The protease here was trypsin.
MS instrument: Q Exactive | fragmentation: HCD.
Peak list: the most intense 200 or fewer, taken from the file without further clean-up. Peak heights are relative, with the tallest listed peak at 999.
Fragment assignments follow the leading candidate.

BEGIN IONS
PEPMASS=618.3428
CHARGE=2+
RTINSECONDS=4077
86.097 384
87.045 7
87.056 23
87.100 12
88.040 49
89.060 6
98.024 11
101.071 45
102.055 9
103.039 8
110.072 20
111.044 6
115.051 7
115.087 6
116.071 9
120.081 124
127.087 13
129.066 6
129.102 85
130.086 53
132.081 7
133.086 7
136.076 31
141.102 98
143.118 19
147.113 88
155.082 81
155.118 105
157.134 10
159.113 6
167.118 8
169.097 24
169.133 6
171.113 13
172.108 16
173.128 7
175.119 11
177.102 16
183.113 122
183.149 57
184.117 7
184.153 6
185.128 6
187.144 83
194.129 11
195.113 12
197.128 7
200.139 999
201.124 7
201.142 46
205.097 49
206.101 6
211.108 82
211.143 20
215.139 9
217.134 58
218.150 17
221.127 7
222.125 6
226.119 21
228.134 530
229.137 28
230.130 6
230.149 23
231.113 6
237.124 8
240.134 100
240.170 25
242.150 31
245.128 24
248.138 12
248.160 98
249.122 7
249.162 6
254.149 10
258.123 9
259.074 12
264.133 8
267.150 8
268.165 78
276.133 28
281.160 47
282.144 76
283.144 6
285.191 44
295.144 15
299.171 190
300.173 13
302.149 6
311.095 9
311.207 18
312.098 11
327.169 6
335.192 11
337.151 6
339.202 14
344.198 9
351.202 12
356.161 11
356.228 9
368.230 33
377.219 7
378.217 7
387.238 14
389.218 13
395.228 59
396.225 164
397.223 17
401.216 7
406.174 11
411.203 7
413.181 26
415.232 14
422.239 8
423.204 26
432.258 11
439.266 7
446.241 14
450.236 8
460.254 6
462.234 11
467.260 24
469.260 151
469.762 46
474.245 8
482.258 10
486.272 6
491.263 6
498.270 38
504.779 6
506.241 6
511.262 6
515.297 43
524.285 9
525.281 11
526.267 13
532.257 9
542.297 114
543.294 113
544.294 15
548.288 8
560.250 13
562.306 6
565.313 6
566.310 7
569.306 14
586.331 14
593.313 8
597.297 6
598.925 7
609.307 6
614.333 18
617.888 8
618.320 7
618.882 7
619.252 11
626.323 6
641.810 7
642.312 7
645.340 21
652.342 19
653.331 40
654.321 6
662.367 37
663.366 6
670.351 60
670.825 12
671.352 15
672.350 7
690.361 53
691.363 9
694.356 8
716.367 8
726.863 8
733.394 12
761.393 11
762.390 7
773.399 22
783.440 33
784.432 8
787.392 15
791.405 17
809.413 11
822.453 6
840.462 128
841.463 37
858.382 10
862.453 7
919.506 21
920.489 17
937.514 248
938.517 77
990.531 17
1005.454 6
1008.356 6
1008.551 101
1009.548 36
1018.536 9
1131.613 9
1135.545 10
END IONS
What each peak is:
| m/z | ion |
|---|---|
| 200.139 | a2 |
| 228.134 | b2 |
| 86.097 | Imm-L/I |
| 937.514 | y8 |
| 299.171 | b3 |
| 396.225 | b4 |
| 469.260 | y8 2+ |
| 840.462 | y7 |
| 120.081 | Imm-F |
| 542.297 | y4 |
| 543.294 | int PGLQF |
| 1008.551 | y9 |
| 141.102 | int AP-CO |
| 248.160 | y2 |
| 147.113 | y1 |
| 129.102 | y1-H2O |
| 211.108 | b2-NH3 |
| 155.082 | int PG |
| 268.165 | int PGL |
| 938.517 | y8 13C |
| 282.144 | b3-NH3 |
| 670.351 | y5 |
| 395.228 | y3 |
| 130.086 | y1-NH3 |
| 690.361 | int PGLQFF |
| 281.160 | b3-H2O |
| 469.762 | y8 2+ 13C |
| 201.142 | a2 13C |
| 101.071 | Imm-Q |
| 653.331 | y5-NH3 |
| 841.463 | y7 13C |
| 1009.548 | y9 13C |
| 368.230 | a4 |
| 783.440 | y6 |
| 242.150 | int LQ |
| 229.137 | b2 13C |
| 276.133 | int QF |
| 423.204 | int QFF |
| 169.097 | int AP |
| 230.149 | y2-H2O |
| 87.056 | a1 |
| 226.119 | int APG |
| 919.506 | y8-H2O |
| 652.342 | y5-H2O |
| 143.118 | int GL-CO |
| 920.489 | y8-NH3 |
| 544.294 | int PGLQF 13C |
| 671.352 | y5 13C |
| 295.144 | int FF |
| 339.202 | int IAPG |
| 446.241 | int GLQF |
| 171.113 | int GL |
| 389.218 | int LQF |
| 127.087 | int PG-CO |
| 300.173 | b3 13C |
| 87.100 | Imm-L/I 13C |
| 248.138 | int QF-CO |
| 157.134 | int IA-CO |
| 691.363 | int PGLQFF 13C |
| 524.285 | y4-H2O |
| 267.150 | int FF-CO |
| 249.122 | int FT |
| 672.350 | y5 13C2 |
| 221.127 | int FT-CO |
| 377.219 | y3-H2O |
| 283.144 | b3-NH3 13C |
| 504.779 | y9 2+ |
| 822.453 | y7-H2O |
| 231.113 | int FT-H2O |
| 249.162 | y2 13C |
| 185.128 | int IA |
| 327.169 | y5-NH3 2+ |
| 460.254 | y8-H2O 2+ |
Sequence: NIAPGLQFFTK, 99%
Modified residues: none
Calculated mass: 1234.6710 Da
Precursor error: +0.0 ppm
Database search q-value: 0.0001
Neutral mass: 1234.671 Da